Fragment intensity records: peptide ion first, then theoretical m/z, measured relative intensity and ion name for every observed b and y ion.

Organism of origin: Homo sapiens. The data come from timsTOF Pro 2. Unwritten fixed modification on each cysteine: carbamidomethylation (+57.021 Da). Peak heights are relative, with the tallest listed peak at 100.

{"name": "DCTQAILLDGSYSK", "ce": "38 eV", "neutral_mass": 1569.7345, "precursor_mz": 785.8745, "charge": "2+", "x": [276.065, 377.113, 505.171, 541.262, 576.208, 656.289, 689.292, 769.373, 802.376, 882.457, 915.460, 995.541, 1066.578, 1194.636, 1295.684], "int": [90, 69, 53, 39, 54, 51, 100, 18, 25, 97, 28, 25, 8, 47, 8], "ann": ["b2", "b3", "b4", "y5", "b5", "y6", "b6", "y7", "b7", "y8", "b8", "y9", "y10", "y11", "y12"]}

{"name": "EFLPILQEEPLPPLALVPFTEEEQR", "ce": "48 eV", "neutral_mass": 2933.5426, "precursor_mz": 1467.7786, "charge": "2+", "x": [600.339, 690.305, 713.423, 970.524, 1035.474, 1099.567, 1247.627, 1309.704], "int": [100, 89, 63, 58, 88, 51, 35, 55], "ann": ["b5", "y5", "b6", "b8", "y8", "b9", "y10", "b11"]}

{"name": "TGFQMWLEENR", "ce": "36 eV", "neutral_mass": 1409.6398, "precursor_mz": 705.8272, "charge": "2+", "x": [289.162, 306.145, 418.204, 434.203, 547.247, 565.244, 660.331, 751.323, 846.410, 864.407, 977.451, 1105.510, 1122.492], "int": [48, 34, 36, 61, 28, 38, 56, 14, 100, 39, 50, 36, 18], "ann": ["y2", "b3", "y3", "b4", "y4", "b5", "y5", "b6", "y6", "b7", "y7", "y8", "b9"]}

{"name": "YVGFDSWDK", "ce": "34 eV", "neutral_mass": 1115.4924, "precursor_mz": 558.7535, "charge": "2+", "x": [262.140, 448.219, 535.251, 650.278, 797.346, 854.368, 855.367, 953.436], "int": [33, 20, 29, 44, 4, 100, 52, 16], "ann": ["y2", "y3", "y4", "y5", "y6", "y7", "b7", "y8"]}

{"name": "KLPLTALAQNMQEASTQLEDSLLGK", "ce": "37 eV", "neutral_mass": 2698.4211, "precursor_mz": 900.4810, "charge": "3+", "x": [242.186, 317.218, 517.334, 525.819, 553.371, 591.339, 624.408, 632.361, 655.368, 695.857, 719.890, 737.492, 755.408, 761.404, 798.924, 808.529, 849.448, 874.488, 913.477, 936.588, 946.457, 970.020, 1002.547, 1050.631, 1103.594, 1181.671, 1190.626, 1248.654, 1261.663, 1390.706], "int": [28, 22, 58, 59, 45, 33, 42, 42, 43, 82, 48, 30, 51, 57, 53, 28, 54, 17, 47, 35, 58, 100, 6, 30, 14, 6, 25, 27, 32, 57], "ann": ["b2", "y3", "y5", "b10^2", "b5", "b11^2", "b6", "y6", "b12^2", "y13^2", "b13^2", "b7", "b14^2", "y7", "b15^2", "b8", "b16^2", "y8", "b17^2", "b9", "y17^2", "b18^2", "y9", "b10", "y10", "b11", "y11", "b23^2", "y12", "y13"]}

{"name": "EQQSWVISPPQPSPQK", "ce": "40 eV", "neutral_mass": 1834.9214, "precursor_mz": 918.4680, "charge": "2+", "x": [386.167, 659.278, 871.431, 878.473, 965.505, 1078.589, 1177.658, 1561.765], "int": [86, 62, 95, 28, 90, 62, 64, 100], "ann": ["b3", "b5", "b7", "y8", "y9", "y10", "y11", "b14"]}

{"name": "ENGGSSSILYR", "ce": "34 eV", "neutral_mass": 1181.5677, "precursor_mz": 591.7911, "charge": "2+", "x": [338.182, 451.266, 532.200, 564.350, 651.382, 738.414, 825.446, 882.468, 939.489, 1053.532], "int": [20, 80, 27, 42, 94, 100, 25, 22, 30, 31], "ann": ["y2", "y3", "b6", "y4", "y5", "y6", "y7", "y8", "y9", "y10"]}

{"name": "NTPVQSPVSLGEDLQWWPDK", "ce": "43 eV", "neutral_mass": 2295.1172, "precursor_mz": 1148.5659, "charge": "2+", "x": [359.193, 412.219, 540.278, 627.310, 859.410, 1023.547, 1080.568], "int": [100, 59, 80, 54, 65, 25, 67], "ann": ["y3", "b4", "b5", "b6", "y6", "b10", "b11"]}

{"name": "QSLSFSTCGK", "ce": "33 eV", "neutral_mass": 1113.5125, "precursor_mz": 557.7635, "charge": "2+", "x": [216.098, 364.165, 416.214, 465.213, 552.245, 699.313, 786.345, 899.429, 986.461], "int": [100, 48, 37, 38, 45, 23, 22, 21, 35], "ann": ["b2", "y3", "b4", "y4", "y5", "y6", "y7", "y8", "y9"]}